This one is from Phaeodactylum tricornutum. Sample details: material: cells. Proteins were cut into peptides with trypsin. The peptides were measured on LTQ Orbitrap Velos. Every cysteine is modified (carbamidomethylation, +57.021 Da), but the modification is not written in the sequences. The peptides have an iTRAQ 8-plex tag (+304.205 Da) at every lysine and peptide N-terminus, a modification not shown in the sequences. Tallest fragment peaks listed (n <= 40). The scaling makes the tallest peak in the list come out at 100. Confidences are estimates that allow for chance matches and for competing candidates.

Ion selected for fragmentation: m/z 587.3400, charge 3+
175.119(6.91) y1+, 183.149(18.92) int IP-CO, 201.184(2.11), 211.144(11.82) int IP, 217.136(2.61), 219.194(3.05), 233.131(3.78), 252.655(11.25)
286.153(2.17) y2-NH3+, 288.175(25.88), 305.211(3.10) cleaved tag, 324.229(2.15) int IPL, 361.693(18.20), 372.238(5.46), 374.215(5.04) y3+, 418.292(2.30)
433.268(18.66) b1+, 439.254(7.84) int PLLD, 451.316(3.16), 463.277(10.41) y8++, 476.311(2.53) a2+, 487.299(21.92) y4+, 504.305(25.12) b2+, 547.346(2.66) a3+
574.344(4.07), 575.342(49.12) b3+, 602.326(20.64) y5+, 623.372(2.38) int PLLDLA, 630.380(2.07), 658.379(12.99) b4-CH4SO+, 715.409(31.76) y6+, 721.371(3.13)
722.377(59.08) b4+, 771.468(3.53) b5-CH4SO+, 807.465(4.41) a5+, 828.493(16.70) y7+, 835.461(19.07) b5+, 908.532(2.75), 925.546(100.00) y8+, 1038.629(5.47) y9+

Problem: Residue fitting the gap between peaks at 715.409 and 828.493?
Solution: Taking the difference yields 113.084, in agreement with leucine or isoleucine (L/I), residue mass 113.084.

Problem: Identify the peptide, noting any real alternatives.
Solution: QAAM(+15.99)IPLLDLAQR, probability 99%

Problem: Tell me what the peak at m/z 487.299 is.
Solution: At m/z 487.299: y4+, corresponding to the last 4 residues (LAQR), charge 1+.